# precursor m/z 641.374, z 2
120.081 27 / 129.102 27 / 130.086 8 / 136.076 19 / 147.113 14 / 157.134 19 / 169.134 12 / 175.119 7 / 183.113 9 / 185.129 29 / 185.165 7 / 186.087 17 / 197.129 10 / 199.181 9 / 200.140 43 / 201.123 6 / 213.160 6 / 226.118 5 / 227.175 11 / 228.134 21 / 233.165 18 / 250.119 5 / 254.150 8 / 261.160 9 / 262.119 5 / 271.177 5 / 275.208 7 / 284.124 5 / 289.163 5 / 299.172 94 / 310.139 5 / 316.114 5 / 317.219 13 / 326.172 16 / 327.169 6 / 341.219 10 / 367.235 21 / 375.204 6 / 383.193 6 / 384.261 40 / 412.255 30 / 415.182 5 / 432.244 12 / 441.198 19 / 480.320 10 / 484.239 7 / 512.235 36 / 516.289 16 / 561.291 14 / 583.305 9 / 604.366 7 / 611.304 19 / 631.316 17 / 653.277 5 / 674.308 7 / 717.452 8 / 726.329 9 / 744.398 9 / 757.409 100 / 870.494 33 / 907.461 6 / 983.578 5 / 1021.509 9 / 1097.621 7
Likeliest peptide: LANIIPVEDAVK (prob. 0.99)
Mods: none
Chemical formula: C58H100N14O18
Intensity explained: 56%
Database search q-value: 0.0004
Precursor neutral mass: 1280.733 Da
Interpreted peaks: [(147.113, "y1 +K"), (317.219, "y3 +AV"), (432.244, "y4 +D"), (561.291, "y5 +E"), (757.409, "y7 +PV"), (870.494, "y8 +I"), (983.578, "y9 +I"), (1097.621, "y10 +N"), (185.129, "b2 +LA"), (299.172, "b3 +N"), (412.255, "b4 +I"), (129.102, "y1-H2O"), (130.086, "y1-NH3"), (157.134, "a2"), (271.177, "a3"), (384.261, "a4"), (316.114, "EDA internal"), (326.172, "PVE internal"), (341.219, "NII internal"), (415.182, "VEDA internal"), (441.198, "PVED internal"), (512.235, "PVEDA internal"), (611.304, "PVEDAV internal")]

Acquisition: Cell pellets lysed by bead beating in TEAB/NaDOC/B-PER, TCA precipitation, reduction, alkylation, trypsin digestion, HLB SPE; nanoLC C18 (EASY-nLC 1200) with Q Exactive Plus Orbitrap, DDA top 10, label-free quantification. Sample conditions: organism: Clostridium kluyveri-dominated enrichment culture; material: cell pellet; medium: mineral medium. For digestion, trypsin was used. Fragmented using HCD.